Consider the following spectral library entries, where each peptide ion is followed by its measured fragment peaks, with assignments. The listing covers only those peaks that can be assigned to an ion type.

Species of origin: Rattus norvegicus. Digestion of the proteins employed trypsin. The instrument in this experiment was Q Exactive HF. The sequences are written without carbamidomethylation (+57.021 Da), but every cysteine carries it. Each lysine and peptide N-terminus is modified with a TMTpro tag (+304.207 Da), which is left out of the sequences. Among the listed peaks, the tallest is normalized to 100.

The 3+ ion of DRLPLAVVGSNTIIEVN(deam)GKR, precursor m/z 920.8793
175.119 12 y1
576.342 8 b2
664.442 100 y3
762.443 9 y4-NH3
779.469 48 y4
878.537 13 y5
970.600 10 b6
1007.581 17 y6
1069.670 17 b7
1120.665 30 y7
1168.738 16 b8
1225.761 11 b9
1233.749 11 y8
1312.791 10 b10
1334.799 8 y9
1426.834 22 b11
1499.888 12 a12
1509.871 20 b12-H2O
1527.882 45 b12
1592.895 13 y12
1640.966 28 b13
1691.960 8 y13
1883.091 33 b15
1982.164 8 b16
2072.203 8 y17
2097.188 37 b17
2185.274 11 y18
Reliability: confident

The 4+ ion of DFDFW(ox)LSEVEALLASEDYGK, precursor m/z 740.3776
120.081 75 Imm-F
136.076 68 Imm-Y
159.092 19 Imm-W
217.082 10 int(SE)
229.118 9 int(EV)
300.155 8 int(VEA)
305.214 13 tag ion
451.320 100 y1
508.341 77 y2
567.309 9 b2
671.405 31 y3
682.337 69 b3
786.432 27 y4
801.409 9 a4
829.405 72 b4
1002.506 16 y6
1031.479 45 b5
1073.536 11 y7
1126.552 9 b6-H2O
1144.562 25 b6
1213.580 30 b7-H2O
1231.596 9 b7
1342.627 21 b8-H2O
1459.706 9 b9
Reliability: fairly confident

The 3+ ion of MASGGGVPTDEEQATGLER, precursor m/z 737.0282
171.113 9 int(GL)
175.119 8 y1
181.097 1 int(PT-H2O)
199.107 5 int(PT)
217.082 2 int(TD)
245.077 2 int(DE)
296.124 4 int(PTD-H2O)
304.161 3 y2
305.214 2 tag ion
314.134 7 int(PTD)
346.124 1 int(TDE)
374.119 1 int(DEE)
408.260 2 a1
417.245 1 y3
436.254 11 b1
443.177 6 int(PTDE)
474.267 9 y4
507.292 10 b2
572.219 5 int(PTDEE)
575.313 13 y5
594.324 7 b3
633.334 13 b4-H2O
646.351 16 y6
651.345 6 b4
690.356 2 b5-H2O
700.278 3 int(PTDEEQ)
708.366 18 b5
747.377 1 b6-H2O
756.399 1 y7-H2O
757.383 4 y7-NH3
765.388 100 b6
774.409 17 y7
836.461 25 a7
864.456 42 b7
885.439 3 y8-H2O
903.452 16 y8
1014.481 5 y9-H2O
1032.495 17 y9
1129.510 1 y10-H2O
1130.502 2 y10-NH3
1147.522 25 y10
1230.556 5 y11-H2O
1248.570 22 y11
1327.608 13 y12-H2O
1345.622 76 y12
Reliability: confident

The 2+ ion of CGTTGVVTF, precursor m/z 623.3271
120.081 12 Imm-F
166.086 21 y1
173.128 7 int(VT-CO)
183.113 1 int(VT-H2O)
201.123 13 int(VT)
249.123 5 y2-H2O
258.145 1 int(TGV)
267.134 29 y2
305.215 6 tag ion
348.192 2 y3-H2O
437.250 1 a1
465.245 8 b1
522.266 6 b2
595.318 3 a3
605.304 3 b3-H2O
696.366 2 a4
706.351 11 b4-H2O
724.362 13 b4
753.388 3 a5
763.372 26 b5-H2O
781.383 100 b5
852.456 26 a6
862.440 2 b6-H2O
880.451 60 b6
951.525 2 a7
979.520 9 b7
Reliability: confident